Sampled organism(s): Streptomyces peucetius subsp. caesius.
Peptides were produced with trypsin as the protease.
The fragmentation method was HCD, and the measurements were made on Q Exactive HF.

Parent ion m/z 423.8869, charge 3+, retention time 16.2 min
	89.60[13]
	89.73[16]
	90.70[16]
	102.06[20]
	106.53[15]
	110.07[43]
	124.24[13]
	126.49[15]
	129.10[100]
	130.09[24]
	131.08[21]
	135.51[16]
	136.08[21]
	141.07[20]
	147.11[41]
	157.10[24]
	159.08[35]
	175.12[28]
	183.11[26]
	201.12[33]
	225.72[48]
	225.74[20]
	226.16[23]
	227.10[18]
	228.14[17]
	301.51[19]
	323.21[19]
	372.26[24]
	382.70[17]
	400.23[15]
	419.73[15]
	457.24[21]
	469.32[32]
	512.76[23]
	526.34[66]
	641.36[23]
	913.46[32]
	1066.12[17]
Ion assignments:
| m/z | ion |
|---|---|
| 129.10 | y(1)-18 |
| 526.34 | y(5) |
| 147.11 | y(1) |
| 913.46 | y(10) |
| 469.32 | y(4) |
| 372.26 | y(3) |
| 130.09 | y(1)-17 |
| 641.36 | y(6) |
| 512.76 | y(11)-18^2 |
| 457.24 | y(10)^2 |
| 102.06 | imm. E |
| 323.21 | int PPK |
| 228.14 | b(3) |
Candidates, best first:
1. AGVEGGGTDGPPKK (very high)
Theoretical neutral mass: 1268.6361 Da; Mass error: +2.2 ppm; Matched intensity: 45%; Measured neutral mass: 1268.639 Da; Residues whose order the peaks leave open: A1-V3, G5-T8, P12-K13